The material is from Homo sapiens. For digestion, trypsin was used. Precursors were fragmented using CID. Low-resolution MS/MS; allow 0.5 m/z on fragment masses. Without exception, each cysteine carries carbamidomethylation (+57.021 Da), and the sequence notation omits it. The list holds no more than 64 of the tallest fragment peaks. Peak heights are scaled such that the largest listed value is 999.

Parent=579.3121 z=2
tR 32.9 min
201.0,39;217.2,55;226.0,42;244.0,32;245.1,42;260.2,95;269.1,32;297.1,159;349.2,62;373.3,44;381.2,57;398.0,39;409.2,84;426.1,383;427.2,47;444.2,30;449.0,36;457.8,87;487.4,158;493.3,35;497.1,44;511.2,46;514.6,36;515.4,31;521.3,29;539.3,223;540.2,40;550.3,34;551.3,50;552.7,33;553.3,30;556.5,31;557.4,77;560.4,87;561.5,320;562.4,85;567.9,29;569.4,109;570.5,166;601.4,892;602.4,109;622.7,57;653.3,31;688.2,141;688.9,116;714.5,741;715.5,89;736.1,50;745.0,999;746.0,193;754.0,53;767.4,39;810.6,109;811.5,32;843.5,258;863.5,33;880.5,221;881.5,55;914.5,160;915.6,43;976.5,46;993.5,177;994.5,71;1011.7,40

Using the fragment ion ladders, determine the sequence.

From precursor m/z 579.3121 and charge 2+, the neutral mass comes to 1156.610 Da.

y ladder (C-terminus first), start = water + proton (19.018):
y2 260.2: +241.2 = a gap consistent with K/Q + L/I
y3 373.3: +113.1 = L/I
y4 487.4: +114.1 = N
y5 601.4: +114.0 = N
y6 714.5: +113.1 = L/I
y7 843.5: +129.0 = E
y8 914.5: +71.0 = A
From the last y ion to the intact peptide (MH+): 243.1 = a gap consistent with D + K/Q, or E + N, or G + W, or R + S

b ladder from the N-terminus, baseline proton = 1.007:
b2 244.0: +243.0 = a gap consistent with D + K/Q, or E + N, or G + W, or R + S
b4 444.2: +200.2 = a gap consistent with A + E, or L/I + S, or T + V
b5 557.4: +113.2 = L/I

Reading, N- to C-terminus: {243.0}AELNNL{241.2} (unresolved stretches are given as masses). Read L as L or I.

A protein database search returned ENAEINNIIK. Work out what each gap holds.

- EN: calculated 243.086, observed 243.0
- IK: calculated 241.179, observed 241.2
Calculated mass 1156.609 Da; observed 1156.610 Da.

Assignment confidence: 0.99
Interpreted peaks: b(2) = 244.0 | y(2) = 260.2 | b(3)-H2O = 297.1 | y(3) = 373.3 | b(4)-H2O = 426.1 | b(4) = 444.2 | y(8)^2+ = 457.8 | y(4) = 487.4 | b(5)-H2O = 539.3 | b(5) = 557.4 | p-H2O^2+ = 570.5 | y(5) = 601.4 | y(5) iso1 = 602.4 | b(6)-H2O = 653.3 | y(6) = 714.5 | y(6) iso1 = 715.5 | b(7)-H2O = 767.4 | y(7) = 843.5 | b(8)-H2O = 880.5 | y(8) = 914.5 | y(8) iso1 = 915.6 | b(9)-H2O = 993.5